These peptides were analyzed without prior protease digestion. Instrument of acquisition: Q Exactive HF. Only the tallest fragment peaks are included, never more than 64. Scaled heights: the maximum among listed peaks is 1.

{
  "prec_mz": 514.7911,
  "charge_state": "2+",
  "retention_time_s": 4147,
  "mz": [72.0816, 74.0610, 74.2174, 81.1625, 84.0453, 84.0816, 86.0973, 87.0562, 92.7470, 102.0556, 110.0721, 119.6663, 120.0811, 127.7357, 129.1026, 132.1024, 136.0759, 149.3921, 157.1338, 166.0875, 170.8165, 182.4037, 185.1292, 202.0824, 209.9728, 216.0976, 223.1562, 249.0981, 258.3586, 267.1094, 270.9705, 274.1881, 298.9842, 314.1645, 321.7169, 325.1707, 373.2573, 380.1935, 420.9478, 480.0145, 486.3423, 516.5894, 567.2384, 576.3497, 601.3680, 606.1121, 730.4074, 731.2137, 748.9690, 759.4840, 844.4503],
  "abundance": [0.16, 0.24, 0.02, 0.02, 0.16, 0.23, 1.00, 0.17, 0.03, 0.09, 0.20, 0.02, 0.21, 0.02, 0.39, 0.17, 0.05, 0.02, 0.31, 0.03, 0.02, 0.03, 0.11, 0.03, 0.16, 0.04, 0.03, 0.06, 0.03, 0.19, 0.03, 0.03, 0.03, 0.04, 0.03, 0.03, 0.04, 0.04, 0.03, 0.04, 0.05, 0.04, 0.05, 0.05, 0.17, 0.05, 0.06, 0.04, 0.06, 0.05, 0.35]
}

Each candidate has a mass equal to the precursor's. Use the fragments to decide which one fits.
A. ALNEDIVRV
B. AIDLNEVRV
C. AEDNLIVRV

A. b and y ions matched to peaks: 7 for A, 4 for B and 3 for C.

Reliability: 99%
Peak assignments:
ion	m/z
y2	274.19
y3	373.26
y4	486.34
y5	601.37
y6	730.41
y7	844.45
b2	185.13
a2	157.13
Imm-V	72.08
Imm-E-H2O	84.05
Imm-L/I	86.10
Imm-N	87.06
Imm-E	102.06